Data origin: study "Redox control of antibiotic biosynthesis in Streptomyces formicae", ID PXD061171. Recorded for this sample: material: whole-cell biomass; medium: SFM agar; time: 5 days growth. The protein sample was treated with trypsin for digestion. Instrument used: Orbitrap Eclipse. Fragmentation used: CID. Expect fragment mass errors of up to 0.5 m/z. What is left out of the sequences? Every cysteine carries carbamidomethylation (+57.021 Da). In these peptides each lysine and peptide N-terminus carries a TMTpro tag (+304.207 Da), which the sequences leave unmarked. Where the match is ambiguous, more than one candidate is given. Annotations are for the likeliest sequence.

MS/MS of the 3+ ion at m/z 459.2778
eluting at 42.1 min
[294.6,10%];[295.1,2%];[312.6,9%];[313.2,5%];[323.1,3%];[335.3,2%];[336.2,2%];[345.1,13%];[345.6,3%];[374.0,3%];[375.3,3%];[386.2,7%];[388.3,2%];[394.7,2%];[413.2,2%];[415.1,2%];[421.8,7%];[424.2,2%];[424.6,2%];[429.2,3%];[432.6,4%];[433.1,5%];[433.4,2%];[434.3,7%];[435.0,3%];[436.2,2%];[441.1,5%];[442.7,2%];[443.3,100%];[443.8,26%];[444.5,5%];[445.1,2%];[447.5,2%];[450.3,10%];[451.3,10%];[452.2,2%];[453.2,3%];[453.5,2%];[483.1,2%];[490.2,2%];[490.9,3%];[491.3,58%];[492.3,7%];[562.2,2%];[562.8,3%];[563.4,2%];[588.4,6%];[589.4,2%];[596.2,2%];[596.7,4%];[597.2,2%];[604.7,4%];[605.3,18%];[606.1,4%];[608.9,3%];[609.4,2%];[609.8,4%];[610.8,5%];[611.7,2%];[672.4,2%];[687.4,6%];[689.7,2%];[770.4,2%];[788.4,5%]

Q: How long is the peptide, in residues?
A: Number of residues: 7.

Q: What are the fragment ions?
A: 294.6 y2^2 or b3^2; 345.1 y3^2; 443.3 y5^2; 451.3 y1; 452.2 y1+i; 491.3 b2; 492.3 b2+i; 687.4 b4

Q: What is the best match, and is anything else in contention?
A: ADPVTHK
Match confidence: 0.99

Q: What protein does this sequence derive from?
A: Hydrolases or acyltransferases (Alpha/beta hydrolase superfamily) (KY5_0734c, A0A291Q2C2), residues 2 to 8.

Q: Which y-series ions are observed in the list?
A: y1, y3 and y5.

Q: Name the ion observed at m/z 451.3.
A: Identity of m/z 451.3: y1 - the last residue (K), charge 1+.